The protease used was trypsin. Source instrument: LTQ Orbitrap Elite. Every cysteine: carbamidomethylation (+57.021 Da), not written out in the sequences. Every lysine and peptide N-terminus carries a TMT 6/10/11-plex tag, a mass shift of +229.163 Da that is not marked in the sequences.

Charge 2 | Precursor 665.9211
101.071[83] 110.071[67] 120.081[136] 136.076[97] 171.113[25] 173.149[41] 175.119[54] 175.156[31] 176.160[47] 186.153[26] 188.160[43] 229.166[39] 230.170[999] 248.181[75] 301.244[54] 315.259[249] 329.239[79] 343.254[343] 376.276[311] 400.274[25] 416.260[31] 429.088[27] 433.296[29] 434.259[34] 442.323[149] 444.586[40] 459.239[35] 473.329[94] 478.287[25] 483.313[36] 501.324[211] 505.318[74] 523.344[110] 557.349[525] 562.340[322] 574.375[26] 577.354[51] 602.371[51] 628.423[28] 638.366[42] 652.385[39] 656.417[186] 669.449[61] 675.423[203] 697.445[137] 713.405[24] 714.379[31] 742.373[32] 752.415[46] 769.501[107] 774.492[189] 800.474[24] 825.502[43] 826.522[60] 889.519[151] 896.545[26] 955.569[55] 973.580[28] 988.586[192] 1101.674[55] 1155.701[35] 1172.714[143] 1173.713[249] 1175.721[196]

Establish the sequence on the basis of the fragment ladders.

Precursor m/z = 665.9211, charge = 2+, neutral mass = 1329.828 Da.

y ladder, read from the C-terminal end, beginning with water plus a proton (19.018):
y1 376.276: +357.258 = K(+229.16)
y2 505.318: +129.042 = E
y3 562.340: +57.022 = G
y4 675.423: +113.083 = L/I
y5 774.492: +99.069 = V
y6 889.519: +115.027 = D
y7 988.586: +99.067 = V
Last y ion to MH+: 342.25 = L/I with the terminal +229.16

b-ion series, N-terminus onward, starting at 1.007 (a proton):
b1 343.254: +342.247 = L/I with the terminal +229.16
b2 442.323: +99.069 = V
b3 557.349: +115.026 = D
b4 656.417: +99.068 = V
b5 769.501: +113.084 = L/I
b6 826.522: +57.021 = G
b7 955.569: +129.047 = E
From the final b ion to the full peptide (MH+, water subtracted): 357.26 = K(+229.16)

Peptide matched to the spectrum: IVDVIGEK, computed mass 1329.827 Da. Caveat: nothing in these steps tells L from I.

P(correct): 99%
Fragment ions:
230.170	intact tag
557.349	b3
343.254	b1
562.340	y3
376.276	y1
315.259	a1
675.423	y4
988.586	y7
774.492	y5
656.417	b4
889.519	y6
442.323	b2
769.501	b5
505.318	y2
826.522	b6
955.569	b7
628.423	a4
171.113	IG internal